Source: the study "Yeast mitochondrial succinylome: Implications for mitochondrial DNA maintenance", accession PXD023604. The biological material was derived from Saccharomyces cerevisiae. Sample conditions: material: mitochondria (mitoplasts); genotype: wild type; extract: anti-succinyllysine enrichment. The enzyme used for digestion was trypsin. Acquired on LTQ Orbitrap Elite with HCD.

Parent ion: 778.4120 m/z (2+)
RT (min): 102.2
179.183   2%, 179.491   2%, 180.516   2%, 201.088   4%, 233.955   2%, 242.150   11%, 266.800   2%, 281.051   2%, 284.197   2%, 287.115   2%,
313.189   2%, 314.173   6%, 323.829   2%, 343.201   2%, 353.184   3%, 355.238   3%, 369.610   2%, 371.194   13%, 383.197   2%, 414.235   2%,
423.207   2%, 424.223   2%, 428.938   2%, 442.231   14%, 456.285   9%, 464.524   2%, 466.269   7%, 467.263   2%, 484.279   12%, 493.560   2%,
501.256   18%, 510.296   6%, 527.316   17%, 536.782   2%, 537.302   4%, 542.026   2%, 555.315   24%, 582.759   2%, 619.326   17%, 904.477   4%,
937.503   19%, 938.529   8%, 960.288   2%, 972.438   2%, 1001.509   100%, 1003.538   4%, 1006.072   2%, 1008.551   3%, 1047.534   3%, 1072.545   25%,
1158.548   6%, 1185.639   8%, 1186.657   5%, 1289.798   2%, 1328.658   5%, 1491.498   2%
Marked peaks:
m/z 423.207: y(3) +TM[+15.9949]R
m/z 619.326: y(5) +PV
m/z 1001.509: y(8) +PGK[+100.0160]
m/z 501.256: y(8) 2+
m/z 1072.545: y(9) +A
m/z 536.782: y(9) 2+
m/z 1185.639: y(10) +L
m/z 242.150: b(3) +GLA
m/z 371.194: b(4) +E
m/z 484.279: b(5) +L
m/z 555.315: b(6) +A
m/z 937.503: b(9) +PGK[+100.0160]
m/z 1008.551: y(9)-CH4SO
m/z 353.184: b(4)-H2O
m/z 466.269: b(5)-H2O
m/z 537.302: b(6)-H2O
m/z 343.201: a(4)
m/z 456.285: a(5)
m/z 201.088: int AE
m/z 314.173: int LAE
Best match: GLAELAPGK[+100.0160]PVTM[+15.9949]R (0.40)
Observed mass: 1554.809 Da